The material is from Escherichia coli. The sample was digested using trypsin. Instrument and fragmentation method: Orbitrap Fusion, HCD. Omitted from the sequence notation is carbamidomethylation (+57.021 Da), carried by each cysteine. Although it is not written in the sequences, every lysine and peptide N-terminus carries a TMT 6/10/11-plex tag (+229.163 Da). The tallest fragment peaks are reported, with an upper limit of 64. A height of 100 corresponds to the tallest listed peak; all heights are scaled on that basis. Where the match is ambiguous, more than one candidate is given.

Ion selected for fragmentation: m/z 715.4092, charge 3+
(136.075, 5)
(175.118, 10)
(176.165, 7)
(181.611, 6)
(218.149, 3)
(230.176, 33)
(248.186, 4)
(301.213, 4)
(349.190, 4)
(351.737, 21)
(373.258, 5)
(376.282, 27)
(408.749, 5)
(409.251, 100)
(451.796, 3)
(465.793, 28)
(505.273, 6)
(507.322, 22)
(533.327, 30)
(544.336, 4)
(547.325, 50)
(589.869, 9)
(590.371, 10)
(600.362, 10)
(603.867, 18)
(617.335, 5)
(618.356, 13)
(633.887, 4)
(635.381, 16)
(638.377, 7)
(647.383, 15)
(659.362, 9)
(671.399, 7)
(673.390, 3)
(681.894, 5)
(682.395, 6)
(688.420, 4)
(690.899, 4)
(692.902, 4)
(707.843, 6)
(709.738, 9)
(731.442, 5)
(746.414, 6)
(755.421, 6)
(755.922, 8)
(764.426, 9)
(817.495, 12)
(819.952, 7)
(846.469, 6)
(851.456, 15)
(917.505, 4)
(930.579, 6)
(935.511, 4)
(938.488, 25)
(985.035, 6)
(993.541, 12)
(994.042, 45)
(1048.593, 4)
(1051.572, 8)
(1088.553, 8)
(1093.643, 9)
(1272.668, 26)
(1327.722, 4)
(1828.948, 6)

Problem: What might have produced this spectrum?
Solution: KDDLYLSSEQMK (high, 99%)

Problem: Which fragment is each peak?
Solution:
409.251 → b3++
547.325 → b5++
465.793 → b4++
376.282 → y1
938.488 → y6
507.322 → y2
351.737 → b2++
603.867 → b6++
635.381 → y3
647.383 → b7++
851.456 → y5
618.356 → y3-NH3
817.495 → b3
709.738 → precursor-NH3+++
1093.643 → b5
764.426 → y4
1051.572 → y7
755.922 → b9++ iso1
638.377 → b7-H2O++
746.414 → y4-H2O
682.395 → b8-NH3++
755.421 → b9++
505.273 → int. DLYL
930.579 → b4
136.075 → immonium Y
681.894 → b8-H2O++
1327.722 → y9
690.899 → b8++

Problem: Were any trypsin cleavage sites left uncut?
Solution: Uncut after K1; total 1.